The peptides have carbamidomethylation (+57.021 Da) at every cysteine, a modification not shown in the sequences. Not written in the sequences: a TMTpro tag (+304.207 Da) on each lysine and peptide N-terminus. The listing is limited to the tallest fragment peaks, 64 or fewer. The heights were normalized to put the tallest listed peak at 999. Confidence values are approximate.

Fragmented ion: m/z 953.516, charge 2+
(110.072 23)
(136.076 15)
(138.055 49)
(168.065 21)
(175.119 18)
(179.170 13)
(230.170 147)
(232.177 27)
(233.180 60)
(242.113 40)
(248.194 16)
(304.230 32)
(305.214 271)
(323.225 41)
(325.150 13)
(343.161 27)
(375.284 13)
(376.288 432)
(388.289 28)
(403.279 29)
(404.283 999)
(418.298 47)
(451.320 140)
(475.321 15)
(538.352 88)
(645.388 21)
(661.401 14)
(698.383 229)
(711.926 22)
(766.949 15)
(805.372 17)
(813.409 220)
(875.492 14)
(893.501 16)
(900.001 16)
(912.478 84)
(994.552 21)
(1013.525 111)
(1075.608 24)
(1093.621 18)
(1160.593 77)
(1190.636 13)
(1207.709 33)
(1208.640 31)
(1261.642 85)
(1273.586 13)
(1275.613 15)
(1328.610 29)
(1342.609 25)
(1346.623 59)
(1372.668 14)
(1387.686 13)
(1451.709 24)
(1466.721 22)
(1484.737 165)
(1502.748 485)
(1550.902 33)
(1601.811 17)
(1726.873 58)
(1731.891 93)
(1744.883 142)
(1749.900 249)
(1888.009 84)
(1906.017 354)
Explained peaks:
404.283  b1
1502.748  y10
376.288  a1
1906.017  parent
305.214  cleaved tag
698.383  y3
813.409  y4
1484.737  y10-H2O
451.320  y1
1013.525  y6
538.352  y2
1261.642  y8
912.478  y5
1160.593  y7
242.113  internal-P[+15.9949]Q
1208.640  b8
343.161  internal-P[+15.9949]QT
1075.608  b7-H2O
645.388  b3
994.552  b6
1093.621  b7
893.501  b5
875.492  b5-H2O
1372.668  y9-NH3
325.150  internal-P[+15.9949]QT-H2O
1190.636  b8-H2O
Putative IDs:
- VP[+15.9949]QTFTVDCSK, favoured
Precursor neutral mass: 1905.017 Da

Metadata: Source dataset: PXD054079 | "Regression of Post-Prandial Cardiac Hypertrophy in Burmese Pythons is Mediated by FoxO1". Sample source (organism): Python bivittatus. Sample conditions: material: heart ventricle tissue; mixed: pooled feeding timepoints (TMT multiplex). The digest was prepared with trypsin. What were the spectra measured on? Q Exactive HF-X. Charge deconvolution was applied to those fragments whose charge was readable.